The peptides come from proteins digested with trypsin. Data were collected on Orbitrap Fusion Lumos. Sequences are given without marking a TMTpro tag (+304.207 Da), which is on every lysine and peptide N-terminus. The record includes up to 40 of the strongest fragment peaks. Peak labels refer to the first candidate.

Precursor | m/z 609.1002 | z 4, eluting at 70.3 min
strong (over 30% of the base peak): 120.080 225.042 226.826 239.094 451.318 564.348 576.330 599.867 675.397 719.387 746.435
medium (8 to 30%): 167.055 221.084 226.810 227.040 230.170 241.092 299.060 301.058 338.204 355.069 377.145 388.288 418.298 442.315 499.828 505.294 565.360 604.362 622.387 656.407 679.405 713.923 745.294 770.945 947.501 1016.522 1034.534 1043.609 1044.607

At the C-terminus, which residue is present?
Lysine, written K.

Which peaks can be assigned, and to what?
451.318	y(1) +K
442.315	y(2)^2 +K
499.828	y(3)^2 +D
564.348	y(4)^2 +E
599.867	y(5)^2 +A
656.407	y(6)^2 +L
713.923	y(7)^2 +D
770.945	y(8)^2 +N
505.294	b(2) +EA
576.330	b(3) +A
675.397	b(4) +V
746.435	b(5) +A
377.145	internal-FND
120.080	immonium F

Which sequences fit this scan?
EAAVAFNDLAEDKK
Match confidence: 0.99

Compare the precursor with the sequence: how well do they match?
Expected m/z 609.1006; deviation -0.6 ppm.

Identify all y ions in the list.
y1, y2, y3, y4, y5, y6, y7 and y8.